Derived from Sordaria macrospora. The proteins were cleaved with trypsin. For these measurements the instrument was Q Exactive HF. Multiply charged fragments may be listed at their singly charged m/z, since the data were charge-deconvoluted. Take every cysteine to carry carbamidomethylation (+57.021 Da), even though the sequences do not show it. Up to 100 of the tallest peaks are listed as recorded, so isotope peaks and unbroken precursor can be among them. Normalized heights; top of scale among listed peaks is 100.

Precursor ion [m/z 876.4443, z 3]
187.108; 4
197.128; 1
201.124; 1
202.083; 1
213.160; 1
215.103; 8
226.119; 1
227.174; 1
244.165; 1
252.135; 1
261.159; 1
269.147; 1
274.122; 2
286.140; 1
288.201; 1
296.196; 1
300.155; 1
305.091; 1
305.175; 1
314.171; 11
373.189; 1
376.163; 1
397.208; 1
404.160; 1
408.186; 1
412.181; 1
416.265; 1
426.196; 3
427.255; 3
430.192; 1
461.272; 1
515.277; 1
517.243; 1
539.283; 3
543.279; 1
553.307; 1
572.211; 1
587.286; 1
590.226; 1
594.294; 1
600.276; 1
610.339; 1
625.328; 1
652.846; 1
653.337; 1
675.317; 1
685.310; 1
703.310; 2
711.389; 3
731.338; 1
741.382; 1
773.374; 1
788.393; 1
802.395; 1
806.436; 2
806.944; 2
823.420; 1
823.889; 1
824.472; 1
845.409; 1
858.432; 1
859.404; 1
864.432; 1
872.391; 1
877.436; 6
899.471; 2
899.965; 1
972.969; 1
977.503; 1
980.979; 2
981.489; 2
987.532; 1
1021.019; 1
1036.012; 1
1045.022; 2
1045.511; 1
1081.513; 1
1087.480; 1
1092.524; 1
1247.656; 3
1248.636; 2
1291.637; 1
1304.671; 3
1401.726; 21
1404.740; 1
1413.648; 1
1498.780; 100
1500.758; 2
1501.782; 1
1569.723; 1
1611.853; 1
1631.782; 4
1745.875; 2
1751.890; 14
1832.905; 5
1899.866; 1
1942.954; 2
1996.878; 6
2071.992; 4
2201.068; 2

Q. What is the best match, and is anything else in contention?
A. DVVLCSGVADLPPGPYYITGHQLR
Certainty: 99%

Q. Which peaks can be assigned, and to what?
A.
y13: 1498.780
y12: 1401.726
b3: 314.171
b2: 215.103
a2: 187.108
y10: 1247.656
y11: 1304.671
y6: 711.389
b4: 427.255
y20: 2201.068
int. LC: 274.122
y14²⁺: 806.436
y16²⁺: 899.471
y14²⁺ isotope: 806.944
y8: 987.532
y16²⁺ isotope: 899.965
y7: 824.472
y14: 1611.853
y5: 610.339
y11²⁺: 652.846
y20-NH3²⁺: 1092.524
int. ADL: 300.155
b5: 587.286
y13-NH3²⁺: 741.382
int. ADLP: 397.208
int. CSG: 305.091
int. VL: 213.160
int. PPGPYY: 675.317
y18²⁺: 977.503
int. CSGV: 404.160
int. PPG: 252.135
y19²⁺: 1021.019
int. VAD: 286.140
b7: 731.338
y2: 288.201
y3: 416.265
int. VLC: 373.189